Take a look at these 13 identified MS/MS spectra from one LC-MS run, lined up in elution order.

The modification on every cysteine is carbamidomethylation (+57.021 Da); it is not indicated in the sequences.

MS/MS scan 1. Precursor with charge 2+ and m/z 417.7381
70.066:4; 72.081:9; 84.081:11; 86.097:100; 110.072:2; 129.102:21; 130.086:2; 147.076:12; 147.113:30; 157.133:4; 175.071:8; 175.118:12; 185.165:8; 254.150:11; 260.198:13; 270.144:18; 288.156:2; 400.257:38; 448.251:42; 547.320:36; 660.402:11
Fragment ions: {"imm. V": 72.081, "imm. L/I": 86.097, "a2": 147.076, "b2": 175.071, "y1": 175.118, "b3-H2O": 270.144, "b3": 288.156, "y4": 448.251, "y5": 547.320, "y6": 660.402}
Hits: {"SSLVSSVR": "98%"}

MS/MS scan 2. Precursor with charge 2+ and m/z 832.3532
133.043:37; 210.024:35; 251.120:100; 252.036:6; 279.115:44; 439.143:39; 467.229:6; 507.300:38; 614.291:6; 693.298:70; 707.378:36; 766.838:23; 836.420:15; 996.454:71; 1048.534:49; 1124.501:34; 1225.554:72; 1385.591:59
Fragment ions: {"imm. C(cam)": 133.043, "a2": 251.120, "b2": 279.115, "b3": 439.143, "y4": 507.300, "y11(2+)": 693.298, "y6": 707.378, "y12(2+)": 766.838, "y7": 836.420, "y8": 996.454, "y9": 1124.501, "y10": 1225.554, "y11": 1385.591}
Hits: {"MFCTQCEAEGFRK": "99%"}

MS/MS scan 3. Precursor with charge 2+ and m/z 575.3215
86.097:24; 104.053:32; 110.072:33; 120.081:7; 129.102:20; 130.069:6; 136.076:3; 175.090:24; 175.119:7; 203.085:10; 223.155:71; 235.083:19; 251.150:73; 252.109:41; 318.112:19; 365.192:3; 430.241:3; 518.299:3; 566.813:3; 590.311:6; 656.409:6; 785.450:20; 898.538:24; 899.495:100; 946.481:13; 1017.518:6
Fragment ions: {"imm. L/I": 86.097, "imm. H": 110.072, "y1": 175.119, "b2-NH3": 235.083, "b2": 252.109, "b3": 365.192, "y4": 430.241, "y9(2+)": 518.299, "precursor-NH3(2+)": 566.813, "y6": 656.409, "y7": 785.450, "y8": 898.538}
Hits: {"NHLELLSPAR": "99%"}

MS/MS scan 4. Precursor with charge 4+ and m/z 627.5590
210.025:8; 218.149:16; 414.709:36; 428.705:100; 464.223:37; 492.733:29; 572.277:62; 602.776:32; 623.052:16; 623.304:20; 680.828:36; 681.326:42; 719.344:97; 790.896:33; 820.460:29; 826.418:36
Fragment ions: {"y2": 218.149, "b7(2+)": 428.705, "b8(2+)": 464.223, "b9(2+)": 492.733, "b5": 572.277, "b11(2+)": 602.776, "precursor-H2O(4+)": 623.052, "precursor-NH3(4+)": 623.304, "b6": 719.344, "y15(2+)": 790.896, "y16(2+)": 826.418}
Hits: {"QRGTEFHAGYGVGMGKDHTLFAK": "90%"}

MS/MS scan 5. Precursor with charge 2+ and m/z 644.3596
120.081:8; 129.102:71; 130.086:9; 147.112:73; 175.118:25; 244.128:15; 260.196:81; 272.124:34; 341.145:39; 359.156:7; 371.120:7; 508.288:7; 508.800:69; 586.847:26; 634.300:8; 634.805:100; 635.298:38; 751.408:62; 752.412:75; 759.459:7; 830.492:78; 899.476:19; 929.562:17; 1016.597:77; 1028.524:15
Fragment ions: {"y1-H2O": 129.102, "y1-NH3": 130.086, "y1": 147.112, "a3": 244.128, "y2": 260.196, "b3": 272.124, "b4-H2O": 341.145, "b4": 359.156, "y9(2+)": 508.800, "y11(2+)": 586.847, "y6": 759.459, "y7": 830.492, "b9": 899.476, "y8": 929.562, "y9": 1016.597, "b10": 1028.524}
Hits: {"DGVSVAKEIELK": "99%"}

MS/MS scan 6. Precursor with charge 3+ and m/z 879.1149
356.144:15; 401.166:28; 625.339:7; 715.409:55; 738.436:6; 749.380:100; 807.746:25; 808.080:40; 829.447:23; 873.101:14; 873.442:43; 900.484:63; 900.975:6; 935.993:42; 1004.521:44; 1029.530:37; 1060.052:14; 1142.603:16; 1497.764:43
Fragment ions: {"b4": 401.166, "y5": 625.339, "y22(3+)": 807.746, "y22(3+)+i": 808.080, "precursor-H2O(3+)": 873.101, "precursor-NH3(3+)": 873.442, "y16(2+)": 900.484, "y17(2+)": 935.993, "y18(2+)": 1004.521, "y19-NH3(2+)": 1060.052}
Hits: {"VDADVQHATSLNHSATHLLHEALR": "90%"}

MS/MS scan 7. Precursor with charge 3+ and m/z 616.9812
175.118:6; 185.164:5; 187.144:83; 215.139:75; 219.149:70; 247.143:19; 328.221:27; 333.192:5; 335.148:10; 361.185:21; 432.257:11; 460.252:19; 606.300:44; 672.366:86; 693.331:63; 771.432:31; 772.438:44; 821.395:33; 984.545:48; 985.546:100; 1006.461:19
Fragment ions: {"y1": 175.118, "a2": 187.144, "b2": 215.139, "b3": 328.221, "y2": 335.148, "y5": 606.300, "y6": 693.331, "y7": 821.395, "y9": 1006.461}
Hits: {"TLIVVDAMGQQSGTICR": "99%"}

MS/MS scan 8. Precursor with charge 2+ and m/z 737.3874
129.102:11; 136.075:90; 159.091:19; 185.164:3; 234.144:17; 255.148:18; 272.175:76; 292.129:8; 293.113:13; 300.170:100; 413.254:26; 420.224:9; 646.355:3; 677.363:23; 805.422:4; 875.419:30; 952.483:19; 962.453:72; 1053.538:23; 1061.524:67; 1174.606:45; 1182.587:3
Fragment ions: {"imm. W": 159.091, "a2": 272.175, "b2": 300.170, "b3": 413.254, "y5": 646.355, "y8": 875.419, "y9": 962.453, "y10": 1061.524, "y11": 1174.606}
Hits: {"WLIVSGGDQTELR": "90%"}
Probable second peptide in the scan: GAYETFQGSLWSK [z=2] - y2 234.144, b3 292.129, y3 420.224, y6 677.363, y7 805.422, y8 952.483, y9 1053.538

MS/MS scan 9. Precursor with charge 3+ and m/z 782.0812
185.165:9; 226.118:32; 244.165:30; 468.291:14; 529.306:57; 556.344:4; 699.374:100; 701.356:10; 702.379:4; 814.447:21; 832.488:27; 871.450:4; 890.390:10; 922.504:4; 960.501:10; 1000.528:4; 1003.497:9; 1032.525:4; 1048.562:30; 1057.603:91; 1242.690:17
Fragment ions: {"a2": 185.165, "int(QP)": 226.118, "y2": 244.165, "y4-NH3": 468.291, "y9(2+)": 529.306, "y5": 556.344, "y7": 832.488, "b8": 890.390, "y16(2+)": 922.504, "b9": 1003.497, "y9": 1057.603, "y11": 1242.690}
Hits: {"VLSNSTQCLVGQPQYLAQLPK": "90%"}

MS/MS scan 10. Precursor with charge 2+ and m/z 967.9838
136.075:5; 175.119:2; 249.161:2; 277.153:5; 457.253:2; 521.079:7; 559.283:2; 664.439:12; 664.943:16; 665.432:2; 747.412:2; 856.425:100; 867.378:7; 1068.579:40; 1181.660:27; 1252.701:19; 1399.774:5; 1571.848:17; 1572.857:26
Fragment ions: {"imm. Y": 136.075, "y1": 175.119, "y5": 457.253, "y9": 856.425, "b8": 867.378, "y11": 1068.579, "y12": 1181.660, "y13": 1252.701, "y14": 1399.774}
Hits: {"YGGEEFALVLPNTSPGGAR": "90%"}

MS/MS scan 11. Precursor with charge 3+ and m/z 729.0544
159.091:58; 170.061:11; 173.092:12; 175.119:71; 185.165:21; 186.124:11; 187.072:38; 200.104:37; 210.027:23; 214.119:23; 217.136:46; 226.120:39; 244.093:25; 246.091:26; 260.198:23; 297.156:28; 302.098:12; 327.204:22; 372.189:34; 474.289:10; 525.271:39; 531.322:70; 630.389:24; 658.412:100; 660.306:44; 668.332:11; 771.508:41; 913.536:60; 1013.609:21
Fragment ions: {"b2": 173.092, "b3-H2O": 226.120, "y2": 260.198, "int(AQP)": 297.156, "b4": 372.189, "y4": 474.289, "int(PAQID)": 525.271, "y6": 658.412, "b7": 668.332, "y7": 771.508, "y9": 1013.609}
Hits: {"ATAQPAQIDFENQLAIDVLK": "90%"}

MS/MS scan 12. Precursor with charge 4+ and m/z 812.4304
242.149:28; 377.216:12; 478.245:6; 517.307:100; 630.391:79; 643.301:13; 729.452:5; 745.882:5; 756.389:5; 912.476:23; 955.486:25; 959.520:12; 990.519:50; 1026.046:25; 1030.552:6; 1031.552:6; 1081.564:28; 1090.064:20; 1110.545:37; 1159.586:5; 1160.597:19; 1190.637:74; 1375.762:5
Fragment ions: {"int(IQ)": 242.149, "b9(2+)": 478.245, "b6": 643.301, "b7": 756.389, "y16(2+)": 912.476, "b9": 955.486, "y18(2+)": 990.519, "y19(2+)": 1026.046, "y20-NH3(2+)": 1081.564, "y20(2+)": 1090.064, "y10": 1190.637, "y12": 1375.762}
Hits: {"GDKENVIQAIQAGVSDFVGKPFTNEQLLTK": "90%"}

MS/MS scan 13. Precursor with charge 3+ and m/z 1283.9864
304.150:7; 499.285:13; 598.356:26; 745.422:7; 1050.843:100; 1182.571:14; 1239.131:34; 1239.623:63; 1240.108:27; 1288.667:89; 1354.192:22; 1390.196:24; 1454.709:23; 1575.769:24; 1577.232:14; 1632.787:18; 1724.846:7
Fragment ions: {"y3": 304.150, "b5": 499.285, "b6": 598.356, "b7": 745.422, "b24(2+)": 1239.131, "b24(2+)+i": 1239.623, "b25(2+)": 1288.667, "b26(2+)": 1354.192, "b30(2+)": 1575.769}
Hits: {"VGDKVVFGPYSGSNTVKVDGEDLLVMAENEILAVVEG": "90%"}

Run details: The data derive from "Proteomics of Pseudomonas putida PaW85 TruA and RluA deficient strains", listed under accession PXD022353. Sample species: Pseudomonas putida KT2440. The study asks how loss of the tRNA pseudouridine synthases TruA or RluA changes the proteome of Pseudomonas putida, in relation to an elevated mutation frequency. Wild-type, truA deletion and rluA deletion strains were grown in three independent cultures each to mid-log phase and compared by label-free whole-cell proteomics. The digest was prepared with trypsin. The instrument in this experiment was LTQ Orbitrap XL.